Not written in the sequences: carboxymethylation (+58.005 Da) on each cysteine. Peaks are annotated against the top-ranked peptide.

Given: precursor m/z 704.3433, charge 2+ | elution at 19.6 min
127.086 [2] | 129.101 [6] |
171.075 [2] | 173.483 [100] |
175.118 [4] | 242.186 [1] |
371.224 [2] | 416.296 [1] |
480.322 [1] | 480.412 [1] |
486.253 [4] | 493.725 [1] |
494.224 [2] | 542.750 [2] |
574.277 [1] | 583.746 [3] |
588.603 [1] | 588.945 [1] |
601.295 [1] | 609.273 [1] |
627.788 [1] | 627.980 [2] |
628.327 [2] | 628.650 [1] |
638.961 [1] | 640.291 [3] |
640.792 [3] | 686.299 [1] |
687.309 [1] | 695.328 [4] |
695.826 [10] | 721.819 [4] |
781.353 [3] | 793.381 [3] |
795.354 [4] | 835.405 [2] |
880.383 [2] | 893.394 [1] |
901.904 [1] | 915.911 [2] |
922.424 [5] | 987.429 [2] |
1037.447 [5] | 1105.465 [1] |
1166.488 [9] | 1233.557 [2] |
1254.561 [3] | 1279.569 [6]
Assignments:
175.12 y1
242.19 b2
371.22 b3
416.30 y3
486.25 b4
583.75 y9++
640.29 y10++
640.79 y10++ isotope
695.33 precursor-H2O++
695.83 precursor-NH3++
793.38 y6
922.42 y7
1037.45 y8
1105.47 b9
1166.49 y9
1233.56 b10
1279.57 y10
First choice: KLEDECSELKR
Assignment confidence: 99%
Precursor mass error: +0.6 ppm
Share of listed intensity explained: 30%
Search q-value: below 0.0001
Observed mass: 1406.672 Da
Order not shown by the fragments: C6-E8

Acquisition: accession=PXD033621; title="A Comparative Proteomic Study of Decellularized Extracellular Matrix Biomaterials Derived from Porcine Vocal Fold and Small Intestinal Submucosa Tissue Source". The analysed material came from Sus scrofa. The sample: material: vocal fold; treatment: decellularized. The digest was prepared with trypsin. The data come from Orbitrap Fusion.